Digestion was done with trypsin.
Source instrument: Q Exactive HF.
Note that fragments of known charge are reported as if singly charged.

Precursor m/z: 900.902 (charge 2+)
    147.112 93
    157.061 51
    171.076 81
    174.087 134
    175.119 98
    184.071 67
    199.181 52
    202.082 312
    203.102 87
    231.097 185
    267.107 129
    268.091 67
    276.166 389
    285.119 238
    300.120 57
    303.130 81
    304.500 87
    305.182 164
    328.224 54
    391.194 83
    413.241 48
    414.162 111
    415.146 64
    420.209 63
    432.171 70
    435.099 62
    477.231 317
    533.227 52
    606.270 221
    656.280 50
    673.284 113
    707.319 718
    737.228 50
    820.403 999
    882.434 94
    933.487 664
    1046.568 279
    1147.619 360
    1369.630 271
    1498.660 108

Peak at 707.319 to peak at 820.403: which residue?
Peak-to-peak difference 113.084; matches leucine or isoleucine (L/I), residue mass 113.084.

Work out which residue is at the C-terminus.
Lysine, symbol K.

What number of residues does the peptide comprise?
It contains 16 residues.

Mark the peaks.
147.112 [y1] | 174.087 [a2] | 184.071 [b2-H2O] | 202.082 [b2] | 203.102 [internal TE-CO] | 231.097 [internal TE] | 285.119 [b3-H2O] | 303.130 [b3] | 305.182 [y3] | 328.224 [internal TLI] | 414.162 [b4-H2O] | 415.146 [b4-NH3] | 420.209 [y4] | 432.171 [b4] | 477.231 [y5] | 606.270 [y6] | 707.319 [y7] | 737.228 [b6-H2O] | 820.403 [y8] | 933.487 [y9] | 1046.568 [y10] | 1147.619 [y11] | 1369.630 [y12] | 1498.660 [y13]

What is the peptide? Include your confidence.
NSTEC(cys)TLILTEGDSAK
Probability: 0.90